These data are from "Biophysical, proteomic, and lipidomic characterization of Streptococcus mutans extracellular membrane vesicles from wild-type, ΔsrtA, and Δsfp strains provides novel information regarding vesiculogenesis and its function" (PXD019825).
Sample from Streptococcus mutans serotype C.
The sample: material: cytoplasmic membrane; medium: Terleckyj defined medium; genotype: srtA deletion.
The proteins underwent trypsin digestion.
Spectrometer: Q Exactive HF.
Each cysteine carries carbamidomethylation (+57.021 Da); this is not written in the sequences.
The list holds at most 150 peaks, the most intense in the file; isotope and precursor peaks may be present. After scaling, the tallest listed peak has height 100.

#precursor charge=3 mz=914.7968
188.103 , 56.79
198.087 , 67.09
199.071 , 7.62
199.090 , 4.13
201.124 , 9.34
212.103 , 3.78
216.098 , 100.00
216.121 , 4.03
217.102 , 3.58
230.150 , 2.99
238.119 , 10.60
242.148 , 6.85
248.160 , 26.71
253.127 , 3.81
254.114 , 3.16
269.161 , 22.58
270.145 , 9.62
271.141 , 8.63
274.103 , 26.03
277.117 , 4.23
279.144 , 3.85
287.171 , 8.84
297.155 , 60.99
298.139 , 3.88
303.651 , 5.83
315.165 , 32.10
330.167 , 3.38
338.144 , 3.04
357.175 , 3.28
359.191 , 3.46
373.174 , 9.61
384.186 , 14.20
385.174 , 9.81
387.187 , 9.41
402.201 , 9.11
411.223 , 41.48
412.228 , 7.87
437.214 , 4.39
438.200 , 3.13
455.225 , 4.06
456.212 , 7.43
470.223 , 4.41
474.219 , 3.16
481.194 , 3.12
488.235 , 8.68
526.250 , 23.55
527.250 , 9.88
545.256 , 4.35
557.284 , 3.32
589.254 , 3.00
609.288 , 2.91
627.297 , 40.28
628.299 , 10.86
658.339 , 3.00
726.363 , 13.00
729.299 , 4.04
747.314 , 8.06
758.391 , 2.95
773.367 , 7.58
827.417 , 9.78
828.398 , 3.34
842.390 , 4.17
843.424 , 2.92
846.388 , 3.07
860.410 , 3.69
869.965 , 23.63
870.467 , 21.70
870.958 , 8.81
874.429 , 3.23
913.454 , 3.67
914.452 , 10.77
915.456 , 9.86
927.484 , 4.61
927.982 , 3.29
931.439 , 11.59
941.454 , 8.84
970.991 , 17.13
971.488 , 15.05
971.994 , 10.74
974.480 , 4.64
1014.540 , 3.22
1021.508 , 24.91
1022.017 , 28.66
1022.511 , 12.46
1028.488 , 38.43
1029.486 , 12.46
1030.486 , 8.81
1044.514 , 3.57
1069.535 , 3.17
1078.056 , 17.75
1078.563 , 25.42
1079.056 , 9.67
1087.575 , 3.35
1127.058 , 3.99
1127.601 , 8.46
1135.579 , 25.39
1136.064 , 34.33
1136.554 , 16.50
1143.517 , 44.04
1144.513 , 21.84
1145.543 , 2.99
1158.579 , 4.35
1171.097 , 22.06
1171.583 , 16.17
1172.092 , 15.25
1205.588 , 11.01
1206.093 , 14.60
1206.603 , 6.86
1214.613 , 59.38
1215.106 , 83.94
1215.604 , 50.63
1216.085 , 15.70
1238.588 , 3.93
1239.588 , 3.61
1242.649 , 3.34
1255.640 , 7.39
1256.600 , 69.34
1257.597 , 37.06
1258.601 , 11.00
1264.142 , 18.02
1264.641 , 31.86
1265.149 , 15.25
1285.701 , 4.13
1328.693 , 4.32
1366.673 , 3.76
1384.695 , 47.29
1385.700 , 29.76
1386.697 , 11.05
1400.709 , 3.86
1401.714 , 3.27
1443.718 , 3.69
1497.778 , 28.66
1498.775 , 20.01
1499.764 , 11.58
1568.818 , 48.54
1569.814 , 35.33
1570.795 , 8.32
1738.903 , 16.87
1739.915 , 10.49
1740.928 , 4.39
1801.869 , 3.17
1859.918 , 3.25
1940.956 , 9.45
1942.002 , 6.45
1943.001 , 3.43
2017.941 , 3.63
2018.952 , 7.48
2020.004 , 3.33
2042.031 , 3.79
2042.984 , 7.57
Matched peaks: [(216.098, "b2"), (1215.106, "y23 2+ M+1"), (1256.600, "y11"), (198.087, "b2-H2O"), (297.155, "b3-H2O"), (1214.613, "y23 2+"), (188.103, "a2"), (1215.604, "y23 2+ M+2"), (1568.818, "y14"), (1384.695, "y12"), (1143.517, "y10"), (411.223, "y3"), (627.297, "y5"), (1028.488, "y9"), (1257.597, "y11 M+1"), (1569.814, "y14 M+1"), (315.165, "b3"), (1264.641, "y24 2+ M+1"), (1385.700, "y12 M+1"), (1022.017, "y19 2+ M+1"), (1497.778, "y13"), (248.160, "y2"), (274.103, "internal-SAD"), (1078.563, "y20 2+ M+1"), (1135.579, "y21 2+"), (1021.508, "y19 2+"), (869.965, "y16 2+"), (526.250, "y4"), (1171.097, "y22 2+"), (1144.513, "y10 M+1"), (870.467, "y16 2+ M+1"), (1498.775, "y13 M+1"), (1264.142, "y24 2+"), (1078.056, "y20 2+"), (970.991, "y18 2+"), (1738.903, "y16"), (1265.149, "y24 2+ M+2"), (971.488, "y18 2+ M+1"), (1206.093, "y23-H2O 2+ M+1"), (384.186, "b4-H2O"), (726.363, "y6"), (1029.486, "y9 M+1"), (1022.511, "y19 2+ M+2"), (1386.697, "y12 M+2"), (1205.588, "y23-H2O 2+"), (1258.601, "y11 M+2"), (628.299, "y5 M+1"), (971.994, "y18 2+ M+2"), (1739.915, "y16 M+1"), (527.250, "y4 M+1"), (385.174, "b4-NH3"), (827.417, "y7"), (1079.056, "y20 2+ M+2"), (373.174, "internal-VSAD"), (1940.956, "y18"), (387.187, "internal-SADL"), (201.124, "internal-TV"), (402.201, "b4"), (287.171, "a3"), (941.454, "y8"), (1030.486, "y9 M+2"), (412.228, "y3 M+1"), (199.071, "b2-NH3"), (456.212, "b5-NH3"), (1255.640, "y24-NH3 2+"), (1206.603, "y23-H2O 2+ M+2"), (242.148, "internal-GIA"), (927.484, "y17 2+"), (1740.928, "y16 M+2"), (199.090, "b2-H2O M+1"), (455.225, "b5-H2O"), (1127.058, "y21-NH3 2+"), (1238.588, "y11-H2O"), (298.139, "b3-NH3"), (2042.031, "y19"), (1366.673, "y12-H2O"), (1239.588, "y11-H2O M+1"), (217.102, "b2 M+1"), (359.191, "internal-TVSA"), (330.167, "internal-DLT"), (927.982, "y17 2+ M+1"), (357.175, "internal-DGIA"), (1069.535, "y20-NH3 2+"), (481.194, "internal-TDYT"), (230.150, "y2-H2O"), (609.288, "y5-H2O")]
Sequence: NTVSADLTSDGIALKLDSNTVTDYTK (99%)
Precursor error: +2.9 ppm | Explained intensity: 81% | Bond coverage: 22 of 25 | Precursor neutral mass: 2741.369 Da | Residues the ladder does not order: N1-T2, G11-I12, T25-K26